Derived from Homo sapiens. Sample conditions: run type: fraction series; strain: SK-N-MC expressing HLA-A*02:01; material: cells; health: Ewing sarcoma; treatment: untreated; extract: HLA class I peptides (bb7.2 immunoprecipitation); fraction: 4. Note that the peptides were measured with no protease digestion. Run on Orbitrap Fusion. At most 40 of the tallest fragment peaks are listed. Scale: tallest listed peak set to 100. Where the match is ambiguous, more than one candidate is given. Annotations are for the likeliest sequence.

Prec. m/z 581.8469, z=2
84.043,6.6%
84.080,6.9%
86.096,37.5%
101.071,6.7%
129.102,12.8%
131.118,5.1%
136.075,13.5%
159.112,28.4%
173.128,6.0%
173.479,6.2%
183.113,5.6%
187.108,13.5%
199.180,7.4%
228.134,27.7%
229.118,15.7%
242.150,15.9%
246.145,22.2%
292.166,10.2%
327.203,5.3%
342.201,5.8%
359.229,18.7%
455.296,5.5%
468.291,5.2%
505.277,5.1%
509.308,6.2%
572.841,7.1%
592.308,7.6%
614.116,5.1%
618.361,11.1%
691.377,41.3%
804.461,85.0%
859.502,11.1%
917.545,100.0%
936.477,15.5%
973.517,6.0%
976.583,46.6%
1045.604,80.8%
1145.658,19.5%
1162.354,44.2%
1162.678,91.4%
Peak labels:
917.545 b8
1162.678 prec
804.461 b7
1045.604 b9
976.583 y8
691.377 b6
86.096 Imm-L/I
159.112 a2
228.134 y2-H2O
246.145 y2
359.229 y3
242.150 internal LQ
229.118 y2-NH3
136.075 Imm-Y
187.108 b2
292.166 internal YK
592.308 b5
572.841 prec-H2O++
84.080 Imm-K-NH3
101.071 Imm-Q
84.043 Imm-Q-NH3
342.201 y3-NH3
455.296 internal KNVI
327.203 internal NVI
505.277 internal VYKN
Best match: SVYKNVILQV
Posterior probability: 99%
Molecular formula: C54H91N13O15; Backbone bonds with an ion: 6 of 9; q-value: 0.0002; Residues whose order the peaks leave open: S1-V2, Y3-N5